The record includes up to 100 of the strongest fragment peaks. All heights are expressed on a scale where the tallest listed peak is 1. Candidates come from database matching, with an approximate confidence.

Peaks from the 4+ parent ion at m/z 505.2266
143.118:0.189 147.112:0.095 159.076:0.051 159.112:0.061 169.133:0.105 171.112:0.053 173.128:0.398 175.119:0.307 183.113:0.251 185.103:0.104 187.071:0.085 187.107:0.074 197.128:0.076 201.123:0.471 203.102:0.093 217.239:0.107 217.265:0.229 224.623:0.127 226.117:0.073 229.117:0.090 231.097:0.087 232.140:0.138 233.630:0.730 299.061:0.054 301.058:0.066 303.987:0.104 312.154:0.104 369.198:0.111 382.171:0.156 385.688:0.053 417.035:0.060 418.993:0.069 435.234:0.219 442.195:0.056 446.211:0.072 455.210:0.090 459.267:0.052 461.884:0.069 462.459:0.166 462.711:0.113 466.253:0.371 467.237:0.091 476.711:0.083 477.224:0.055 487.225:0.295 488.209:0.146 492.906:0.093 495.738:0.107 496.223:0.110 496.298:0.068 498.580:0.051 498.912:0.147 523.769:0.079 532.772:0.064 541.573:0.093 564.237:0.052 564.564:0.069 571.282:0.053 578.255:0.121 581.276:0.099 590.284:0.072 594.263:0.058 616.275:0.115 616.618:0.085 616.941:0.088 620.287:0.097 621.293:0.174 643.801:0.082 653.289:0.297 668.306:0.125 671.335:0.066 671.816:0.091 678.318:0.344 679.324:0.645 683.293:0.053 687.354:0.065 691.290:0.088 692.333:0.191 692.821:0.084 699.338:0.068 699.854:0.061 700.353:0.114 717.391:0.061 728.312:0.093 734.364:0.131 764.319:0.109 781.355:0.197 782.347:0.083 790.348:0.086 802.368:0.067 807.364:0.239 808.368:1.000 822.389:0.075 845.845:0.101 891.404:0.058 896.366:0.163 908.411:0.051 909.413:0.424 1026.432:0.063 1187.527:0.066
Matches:
  GGGPQAQSHGEAC[Carbamidomethyl]LSDPHGR: strong
Molecular formula: C80H124N30O30S
Calculated monoisotopic mass: 2016.8820 Da
Precursor error: -2.3 ppm
Backbone bonds with an ion: 7 of 19
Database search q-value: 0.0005
Source protein: RNA methyltransferase (MEPCE, A0A3S5ZP65)
Measured neutral mass: 2016.877 Da
Peak assignments:
175.119: y1
185.103: y3^2+
232.140: y2
233.630: y4^2+
369.198: y3
462.459: y17^4+
462.711: y8-NH3^2+
466.253: y4
581.276: y5
616.275: y17^3+
668.306: y6
802.368: b9-H2O
Probable co-eluting peptide: VTEGGEPYR, 2+, precursor 504.24. Ions: b2 201.123, y3 435.234, y5 621.293, y6 678.318, y7 807.364, y8 908.411

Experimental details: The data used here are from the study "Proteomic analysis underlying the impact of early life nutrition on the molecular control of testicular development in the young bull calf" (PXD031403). Source organism: Bos taurus. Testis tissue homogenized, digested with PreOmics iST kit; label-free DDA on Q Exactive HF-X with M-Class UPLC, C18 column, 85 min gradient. Experimental condition: material: testes parenchyma. Proteins were subjected to digestion with trypsin. Fragmentation mode: HCD.